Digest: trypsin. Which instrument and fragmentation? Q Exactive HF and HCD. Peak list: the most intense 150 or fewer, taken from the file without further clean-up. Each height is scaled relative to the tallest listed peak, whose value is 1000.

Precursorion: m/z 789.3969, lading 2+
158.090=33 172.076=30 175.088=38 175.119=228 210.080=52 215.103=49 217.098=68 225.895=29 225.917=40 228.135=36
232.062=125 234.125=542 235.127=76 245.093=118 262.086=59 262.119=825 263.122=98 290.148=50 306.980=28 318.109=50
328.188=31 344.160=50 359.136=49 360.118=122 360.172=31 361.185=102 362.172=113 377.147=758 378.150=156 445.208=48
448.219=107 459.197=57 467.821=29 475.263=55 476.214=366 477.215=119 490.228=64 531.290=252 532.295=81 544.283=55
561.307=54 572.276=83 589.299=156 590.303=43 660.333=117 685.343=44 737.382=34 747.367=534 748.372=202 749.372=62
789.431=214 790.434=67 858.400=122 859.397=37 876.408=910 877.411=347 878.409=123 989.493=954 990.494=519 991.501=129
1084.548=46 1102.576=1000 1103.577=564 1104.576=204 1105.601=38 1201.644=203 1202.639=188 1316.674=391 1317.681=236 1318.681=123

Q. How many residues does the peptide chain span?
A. A total of 14 residues.

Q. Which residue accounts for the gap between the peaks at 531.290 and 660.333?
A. Taking the difference yields 129.043, in agreement with glutamate (E), residue mass 129.043.

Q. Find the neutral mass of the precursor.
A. First m/z − 1.00728, then × 2: 1576.779 Da.

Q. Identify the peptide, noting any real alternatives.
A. NFDVLIESEGLADR, firm

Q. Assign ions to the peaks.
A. 158.090 [y1-NH3+], 175.119 [y1+], 215.103 [internal DV], 234.125 [a2+], 235.127 [a2+ isotope], 245.093 [b2-NH3+], 262.119 [b2+], 263.122 [b2+ isotope], 290.148 [y2+], 328.188 [internal DVL], 344.160 [y3-NH3+], 359.136 [b3-H2O+], 360.118 [b3-NH3+], 361.185 [y3+], 362.172 [internal FDV], 377.147 [b3+], 378.150 [b3+ isotope], 448.219 [a4+], 476.214 [b4+], 477.215 [b4+ isotope], 531.290 [y5+], 532.295 [y5+ isotope], 561.307 [a5+], 572.276 [b5-NH3+], 589.299 [b5+], 590.303 [b5+ isotope], 660.333 [y6+], 747.367 [y7+], 748.372 [y7+ isotope], 749.372 [y7+ 2nd isotope], 858.400 [y8-H2O+], 859.397 [y8-H2O+ isotope], 876.408 [y8+], 877.411 [y8+ isotope], 878.409 [y8+ 2nd isotope], 989.493 [y9+], 990.494 [y9+ isotope], 991.501 [y9+ 2nd isotope], 1102.576 [y10+], 1103.577 [y10+ isotope], 1104.576 [y10+ 2nd isotope], 1201.644 [y11+], 1202.639 [y11+ isotope], 1316.674 [y12+], 1317.681 [y12+ isotope], 1318.681 [y12+ 2nd isotope]

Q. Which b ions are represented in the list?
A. b2, b3, b4 and b5.

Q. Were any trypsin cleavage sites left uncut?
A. None.

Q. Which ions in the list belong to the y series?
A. y1, y2, y3, y5, y6, y7, y8, y9, y10, y11 and y12.

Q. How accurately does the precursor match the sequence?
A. Calculated m/z 789.3939 implies an error of +3.8 ppm.